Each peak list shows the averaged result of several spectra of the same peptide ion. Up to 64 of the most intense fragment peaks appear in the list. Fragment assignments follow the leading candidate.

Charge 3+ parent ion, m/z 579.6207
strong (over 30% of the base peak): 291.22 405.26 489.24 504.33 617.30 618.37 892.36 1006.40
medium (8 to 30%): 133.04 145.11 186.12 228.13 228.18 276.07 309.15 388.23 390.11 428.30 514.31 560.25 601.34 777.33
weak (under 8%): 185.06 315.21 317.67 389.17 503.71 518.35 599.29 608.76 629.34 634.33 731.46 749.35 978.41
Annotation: 133.04 (immonium C(cam)), 145.11 (whole tag), 228.13 (int NI), 276.07 (int C[+57.0215]D), 291.22 (y1+), 388.23 (y2-NH3+), 390.11 (int C[+57.0215]DN), 405.26 (y2+), 489.24 (b3+), 504.33 (y3+), 599.29 (b4-H2O+), 601.34 (y4-NH3+), 617.30 (b4+), 618.37 (y4+), 731.46 (y5+), 749.35 (a5+), 777.33 (b5+), 892.36 (b6+), 978.41 (a7+), 1006.40 (b7+)
Proposed peptide: [+144.1021]-TNEQC[+57.0215]DNINVNK[+144.1021]
Assignment confidence: confident
Not ruled out: none
Mods: an iTRAQ 4-plex tag on the N-terminus, carbamidomethylation on C5 and an iTRAQ 4-plex tag on K12; Molecular formula: C64[13C]6H117N21[15N]2O26S; Theoretical neutral mass: 1735.8403 Da; Explained intensity: 82%; Stretches of unproven order: T1-E3

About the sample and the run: The specimen is from Plasmodium falciparum. Frag. method: HCD.